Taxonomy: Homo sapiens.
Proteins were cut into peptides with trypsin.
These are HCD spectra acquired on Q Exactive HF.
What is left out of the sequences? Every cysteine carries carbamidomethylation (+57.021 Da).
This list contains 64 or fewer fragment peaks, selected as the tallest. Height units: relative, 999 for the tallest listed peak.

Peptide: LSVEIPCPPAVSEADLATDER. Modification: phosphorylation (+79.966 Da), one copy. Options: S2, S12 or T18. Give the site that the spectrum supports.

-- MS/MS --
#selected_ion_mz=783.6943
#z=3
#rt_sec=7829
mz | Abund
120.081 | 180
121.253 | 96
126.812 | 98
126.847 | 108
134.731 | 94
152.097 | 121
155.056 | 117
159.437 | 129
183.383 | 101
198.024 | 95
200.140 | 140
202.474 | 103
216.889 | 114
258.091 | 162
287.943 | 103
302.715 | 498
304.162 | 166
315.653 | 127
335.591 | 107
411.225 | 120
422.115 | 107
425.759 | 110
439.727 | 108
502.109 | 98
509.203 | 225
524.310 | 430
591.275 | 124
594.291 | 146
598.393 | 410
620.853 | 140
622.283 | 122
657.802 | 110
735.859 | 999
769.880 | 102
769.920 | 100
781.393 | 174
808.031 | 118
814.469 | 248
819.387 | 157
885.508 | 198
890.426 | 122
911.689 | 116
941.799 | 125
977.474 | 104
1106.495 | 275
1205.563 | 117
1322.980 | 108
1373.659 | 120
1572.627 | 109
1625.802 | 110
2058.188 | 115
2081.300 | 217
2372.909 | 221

The peptide is LS(ph)VEIPCPPAVSEADLATDER; the site is S2. A fit to b4 at 509.203, y14^2 at 735.859 and y10 at 1106.495 is obtained with S2 and not with S12. The ions b4 at 509.203, y14^2 at 735.859 and y10 at 1106.495 fit S2 and not T18.

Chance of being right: 0.99
Annotation:
* 735.86 = y14^2
* 524.31 = b5-H3PO4
* 1106.50 = y10
* 509.20 = b4
* 781.39 = b7-H3PO4
* 304.16 = y2
* 819.39 = y7
* 594.29 = a5
* 591.28 = y5
* 890.43 = y8
* 622.28 = b5
* 1373.66 = y13
* 411.23 = b4-H3PO4
* 1205.56 = y11